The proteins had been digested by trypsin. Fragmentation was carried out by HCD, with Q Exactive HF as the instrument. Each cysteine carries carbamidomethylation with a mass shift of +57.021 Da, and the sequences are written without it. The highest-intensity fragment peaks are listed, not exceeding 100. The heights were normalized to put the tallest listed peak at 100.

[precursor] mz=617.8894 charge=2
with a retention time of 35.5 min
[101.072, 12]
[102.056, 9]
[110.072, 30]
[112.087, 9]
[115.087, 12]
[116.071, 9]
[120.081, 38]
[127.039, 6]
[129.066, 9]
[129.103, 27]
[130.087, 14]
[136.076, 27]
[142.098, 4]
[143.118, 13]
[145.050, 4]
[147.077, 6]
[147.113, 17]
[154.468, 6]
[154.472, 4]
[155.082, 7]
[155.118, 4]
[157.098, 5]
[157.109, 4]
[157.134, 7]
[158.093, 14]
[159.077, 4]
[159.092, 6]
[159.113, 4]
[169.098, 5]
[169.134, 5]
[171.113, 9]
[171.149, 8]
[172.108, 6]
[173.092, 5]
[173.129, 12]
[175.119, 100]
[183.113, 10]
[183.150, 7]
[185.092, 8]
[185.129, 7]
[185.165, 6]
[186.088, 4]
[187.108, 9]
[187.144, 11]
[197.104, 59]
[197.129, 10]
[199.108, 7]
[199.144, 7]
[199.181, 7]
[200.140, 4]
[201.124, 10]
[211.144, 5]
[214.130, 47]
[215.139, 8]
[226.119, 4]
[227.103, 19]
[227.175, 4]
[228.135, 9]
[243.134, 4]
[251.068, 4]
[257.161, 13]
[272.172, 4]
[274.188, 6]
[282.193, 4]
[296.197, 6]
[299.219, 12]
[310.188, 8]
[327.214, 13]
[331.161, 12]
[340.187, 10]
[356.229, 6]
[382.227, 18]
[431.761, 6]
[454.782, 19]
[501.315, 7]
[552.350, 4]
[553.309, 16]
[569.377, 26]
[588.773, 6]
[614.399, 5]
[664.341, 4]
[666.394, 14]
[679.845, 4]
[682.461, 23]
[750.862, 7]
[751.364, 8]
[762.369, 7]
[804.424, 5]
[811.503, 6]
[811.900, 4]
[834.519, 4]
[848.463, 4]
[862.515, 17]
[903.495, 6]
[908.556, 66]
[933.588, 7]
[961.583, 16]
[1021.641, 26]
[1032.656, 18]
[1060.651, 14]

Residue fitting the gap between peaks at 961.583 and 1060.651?
They sit 99.068 apart, and that matches valine (V) (residue mass 99.068).

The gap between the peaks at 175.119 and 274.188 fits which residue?
Delta = 99.069; match: valine (V) (residue mass 99.068).

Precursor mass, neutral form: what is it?
1233.764 Da, the result of (m/z minus 1.00728) times 2.

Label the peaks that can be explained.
{"175.119": "y1+", "274.188": "y2+", "682.461": "y6+", "811.503": "y7+", "908.556": "y8+", "454.782": "y8++", "1021.641": "y9+", "214.130": "b2+", "327.214": "b3+", "553.309": "b5+", "862.515": "b8+", "431.761": "b8++", "961.583": "b9+", "1060.651": "b10+", "157.109": "y1-H2O+", "158.093": "y1-NH3+", "257.161": "y2-NH3+", "356.229": "y3-NH3+", "197.104": "b2-NH3+", "310.188": "b3-NH3+", "299.219": "a3+", "834.519": "a8+", "933.588": "a9+", "1032.656": "a10+", "169.134": "int VP-CO", "171.149": "int VV-CO", "183.150": "int LP-CO", "197.129": "int VP", "199.108": "int PE-CO", "199.144": "int VV", "211.144": "int LP", "227.103": "int PE", "340.187": "int LPE", "102.056": "immonium E", "112.087": "immonium R-NH3"}

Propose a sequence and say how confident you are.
{"GRLPEVPIVVR": "99%"}

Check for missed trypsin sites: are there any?
Uncut after R2; total 1.

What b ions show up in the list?
b2, b3, b5, b8, b9 and b10.

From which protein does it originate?
Predicted protein (F2D0Z7, Hordeum vulgare), residues 116 to 126.

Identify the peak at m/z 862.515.
The signal at m/z 862.515 is annotated b8+: the first 8 residues (GRLPEVPI), charge 1+.